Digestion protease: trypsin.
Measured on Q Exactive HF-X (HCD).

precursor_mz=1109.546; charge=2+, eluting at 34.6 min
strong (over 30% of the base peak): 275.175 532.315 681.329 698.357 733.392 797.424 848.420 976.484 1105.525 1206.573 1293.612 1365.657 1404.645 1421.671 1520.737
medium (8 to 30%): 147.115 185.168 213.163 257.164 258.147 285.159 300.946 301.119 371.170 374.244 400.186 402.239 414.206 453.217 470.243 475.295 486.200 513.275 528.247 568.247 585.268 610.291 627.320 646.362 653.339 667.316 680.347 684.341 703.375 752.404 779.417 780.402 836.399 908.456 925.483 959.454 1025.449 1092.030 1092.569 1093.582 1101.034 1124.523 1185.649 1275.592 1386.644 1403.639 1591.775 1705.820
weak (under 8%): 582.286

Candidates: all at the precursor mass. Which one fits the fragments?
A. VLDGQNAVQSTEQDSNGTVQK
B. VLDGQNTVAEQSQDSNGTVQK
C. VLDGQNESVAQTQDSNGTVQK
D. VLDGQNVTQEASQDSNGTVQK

A

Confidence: 0.99
Matched peaks: 147.115 = y(1)+, 275.175 = y(2)+, 374.244 = y(3)+, 475.295 = y(4)+, 532.315 = y(5)+, 646.362 = y(6)+, 733.392 = y(7)+, 848.420 = y(8)+, 976.484 = y(9)+, 1105.525 = y(10)+, 1206.573 = y(11)+, 1293.612 = y(12)+, 1421.671 = y(13)+, 1520.737 = y(14)+, 1591.775 = y(15)+, 1705.820 = y(16)+, 213.163 = b(2)+, 513.275 = b(5)+, 627.320 = b(6)+, 698.357 = b(7)+, 797.424 = b(8)+, 925.483 = b(9)+, 257.164 = y(2)-H2O+, 258.147 = y(2)-NH3+, 959.454 = y(9)-NH3+, 1275.592 = y(12)-H2O+, 1404.645 = y(13)-NH3+, 610.291 = b(6)-NH3+, 680.347 = b(7)-H2O+, 681.329 = b(7)-NH3+, 779.417 = b(8)-H2O+, 780.402 = b(8)-NH3+, 908.456 = b(9)-NH3+, 185.168 = a(2)+, 1101.034 = precursor-NH3++, 285.159 = int. NAV, 301.119 = int. DGQ, 371.170 = int. GQNA, 414.206 = int. LDGQ